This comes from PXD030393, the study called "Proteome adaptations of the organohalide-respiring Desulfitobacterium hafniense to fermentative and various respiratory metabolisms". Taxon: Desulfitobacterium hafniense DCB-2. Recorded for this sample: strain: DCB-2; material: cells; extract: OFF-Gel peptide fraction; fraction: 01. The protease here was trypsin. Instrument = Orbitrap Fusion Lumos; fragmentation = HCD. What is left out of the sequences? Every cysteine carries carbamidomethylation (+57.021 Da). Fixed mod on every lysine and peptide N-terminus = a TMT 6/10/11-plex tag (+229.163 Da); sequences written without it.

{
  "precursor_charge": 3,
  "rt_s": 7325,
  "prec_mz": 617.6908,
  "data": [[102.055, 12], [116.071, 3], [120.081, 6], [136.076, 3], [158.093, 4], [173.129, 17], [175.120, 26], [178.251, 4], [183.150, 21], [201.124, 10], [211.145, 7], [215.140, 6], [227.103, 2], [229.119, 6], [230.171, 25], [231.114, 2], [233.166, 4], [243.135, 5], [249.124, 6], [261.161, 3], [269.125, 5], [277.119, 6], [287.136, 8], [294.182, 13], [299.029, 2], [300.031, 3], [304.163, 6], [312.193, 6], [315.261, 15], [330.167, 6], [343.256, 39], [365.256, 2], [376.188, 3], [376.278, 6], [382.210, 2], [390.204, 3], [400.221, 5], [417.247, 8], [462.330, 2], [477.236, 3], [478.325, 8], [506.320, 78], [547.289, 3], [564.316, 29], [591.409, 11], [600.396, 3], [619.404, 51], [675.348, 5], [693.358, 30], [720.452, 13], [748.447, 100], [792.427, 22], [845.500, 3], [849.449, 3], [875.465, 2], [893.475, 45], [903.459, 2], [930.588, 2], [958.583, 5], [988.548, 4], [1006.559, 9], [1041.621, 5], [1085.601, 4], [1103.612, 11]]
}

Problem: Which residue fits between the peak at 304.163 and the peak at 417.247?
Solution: The interval measures 113.084 and matches leucine or isoleucine (L/I), residue mass 113.084.

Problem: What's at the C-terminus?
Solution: That is arginine (R).

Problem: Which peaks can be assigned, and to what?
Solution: 102.055 E immonium, 120.081 F immonium, 136.076 Y immonium, 158.093 y1-NH3, 173.129 internal-TV-CO, 175.120 y1, 183.150 internal-PL-CO, 201.124 internal-TV, 211.145 internal-PL, 215.140 internal-LT, 227.103 internal-EP, 229.119 internal-VE, 230.171 cleaved tag, 233.166 internal-FL-CO, 243.135 internal-IE, 249.124 internal-EF-CO, 261.161 internal-FL, 277.119 internal-EF, 287.136 y2-NH3, 294.182 internal-PLT-H2O, 304.163 y2, 312.193 internal-PLT, 315.261 a1, 330.167 internal-TVE, 343.256 b1, 376.188 internal-VEF, 390.204 internal-EFL, 400.221 y3-NH3, 417.247 y3, 477.236 internal-TVEF, 478.325 a2, 506.320 b2, 547.289 y4-NH3, 564.316 y4, 591.409 a3, 619.404 b3, 675.348 y5-H2O, 693.358 y5, 720.452 a4, 748.447 b4, 792.427 y6, 845.500 b5, 875.465 y7-H2O, 893.475 y7, 930.588 a6, 958.583 b6, 988.548 y8-H2O, 1006.559 y8, 1041.621 b7-H2O, 1085.601 y9-H2O, 1103.612 y9

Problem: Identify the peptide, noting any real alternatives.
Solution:
  IYIEPLTVEFLER | confident

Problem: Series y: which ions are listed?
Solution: y1, y2, y3, y4, y5, y6, y7, y8 and y9.

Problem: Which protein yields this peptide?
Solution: Carbamoyl phosphate synthase large chain (carB, B8FT10), residues 70 to 82.

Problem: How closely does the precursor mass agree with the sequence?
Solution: From the calculated m/z, 617.6870, an error of +6.1 ppm follows.

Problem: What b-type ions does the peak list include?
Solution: b1, b2, b3, b4, b5 and b6.